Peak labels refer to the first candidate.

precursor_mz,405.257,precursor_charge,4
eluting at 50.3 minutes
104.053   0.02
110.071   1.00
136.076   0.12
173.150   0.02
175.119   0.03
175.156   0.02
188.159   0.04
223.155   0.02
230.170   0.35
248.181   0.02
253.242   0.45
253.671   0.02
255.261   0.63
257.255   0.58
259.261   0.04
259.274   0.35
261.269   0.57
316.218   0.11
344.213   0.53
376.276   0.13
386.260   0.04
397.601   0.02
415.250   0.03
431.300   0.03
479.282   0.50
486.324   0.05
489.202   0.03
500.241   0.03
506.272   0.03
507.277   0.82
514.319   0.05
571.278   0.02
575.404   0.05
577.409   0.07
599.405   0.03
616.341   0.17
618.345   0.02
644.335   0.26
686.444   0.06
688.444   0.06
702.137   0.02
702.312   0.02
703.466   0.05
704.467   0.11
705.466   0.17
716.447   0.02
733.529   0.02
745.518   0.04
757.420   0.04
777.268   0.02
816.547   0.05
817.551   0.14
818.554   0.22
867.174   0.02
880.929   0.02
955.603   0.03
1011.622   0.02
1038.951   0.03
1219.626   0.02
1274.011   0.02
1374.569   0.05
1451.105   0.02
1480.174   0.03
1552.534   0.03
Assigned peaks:
110.071  Imm-H
136.076  Imm-Y
230.170  whole tag
316.218  a(1)
344.213  b(1)
376.276  y(1)
431.300  y(3)++
479.282  a(2)
486.324  QK(+229.16) internal
507.277  b(2)
599.405  IQK(+229.16) internal
616.341  a(3)
644.335  b(3)
733.529  y(2)
757.420  b(4)
Candidate sequences:
- (+229.16)-NYHIQK(+229.16)K(+229.16) [confident, 99%]
Formula: C66[13C]12H127N16[15N]3O17
Bonds covered: 6 of 6
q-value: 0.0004
From protein: Large subunit ribosomal protein L37e (MGAL_10B070291, A0A8B6BGD5)
Position in protein: 31-37
Measured neutral mass: 1616.999 Da

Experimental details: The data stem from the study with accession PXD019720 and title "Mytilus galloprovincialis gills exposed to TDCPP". Sample: Mytilus galloprovincialis. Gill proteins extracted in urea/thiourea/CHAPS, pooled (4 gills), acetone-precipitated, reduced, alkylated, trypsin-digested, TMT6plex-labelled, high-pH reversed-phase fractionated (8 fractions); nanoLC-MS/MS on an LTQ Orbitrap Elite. Sample details: run type: fraction series; material: gills; mixed conditions: control, solvent control (acetone) and TDCPP 10 µg/L at 7 and 28 days; extract: high pH reversed-phase peptide fraction; fraction: fraction 7. The peptides result from digestion with trypsin. Measured on LTQ Orbitrap Elite.